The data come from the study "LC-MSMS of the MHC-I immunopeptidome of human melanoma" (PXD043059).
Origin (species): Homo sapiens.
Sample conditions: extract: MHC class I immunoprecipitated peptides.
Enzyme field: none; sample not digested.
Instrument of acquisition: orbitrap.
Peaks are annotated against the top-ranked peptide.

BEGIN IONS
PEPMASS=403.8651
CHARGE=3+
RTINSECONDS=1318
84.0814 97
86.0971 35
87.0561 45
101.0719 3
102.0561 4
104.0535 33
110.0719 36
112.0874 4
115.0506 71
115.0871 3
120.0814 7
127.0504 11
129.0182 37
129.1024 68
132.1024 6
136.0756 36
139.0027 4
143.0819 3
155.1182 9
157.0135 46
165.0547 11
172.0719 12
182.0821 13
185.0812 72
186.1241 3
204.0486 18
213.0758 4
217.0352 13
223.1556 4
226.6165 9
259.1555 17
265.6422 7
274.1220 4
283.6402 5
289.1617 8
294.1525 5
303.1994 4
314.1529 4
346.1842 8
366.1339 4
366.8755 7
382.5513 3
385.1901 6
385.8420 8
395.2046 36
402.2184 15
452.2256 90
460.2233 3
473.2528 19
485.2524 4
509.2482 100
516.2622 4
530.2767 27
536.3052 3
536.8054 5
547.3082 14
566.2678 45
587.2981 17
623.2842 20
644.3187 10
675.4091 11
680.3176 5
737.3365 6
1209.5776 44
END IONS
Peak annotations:
182.0821  y1+
395.2046  y3+
452.2256  y4+
226.6165  y4++
509.2482  y5+
566.2678  y6+
283.6402  y6++
623.2842  y7+
680.3176  y8+
737.3365  y9+
402.2184  b4+
473.2528  b5+
530.2767  b6+
265.6422  b6++
587.2981  b7+
294.1525  b7++
644.3187  b8+
314.1529  b3-NH3+
385.1901  b4-NH3+
1209.5776  prec+
172.0719  GGG internal
274.1220  MAA internal
84.0814  imm K-NH3
104.0535  imm M
112.0874  imm R-NH3
136.0756  imm Y
Peptide candidates:
1) KMAAAGGGGGGGRY: 0.99
Mods: none; Calculated mass: 1208.5720 Da; Precursor mass error: +1.2 ppm; Explained intensity: 52%; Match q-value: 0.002; Protein match: Heterogeneous nuclear ribonucleoprotein L (HNRNPL, P14866); Residues: 34-47; Observed mass: 1208.573 Da; Order taken from the database: K1-A4, G12-R13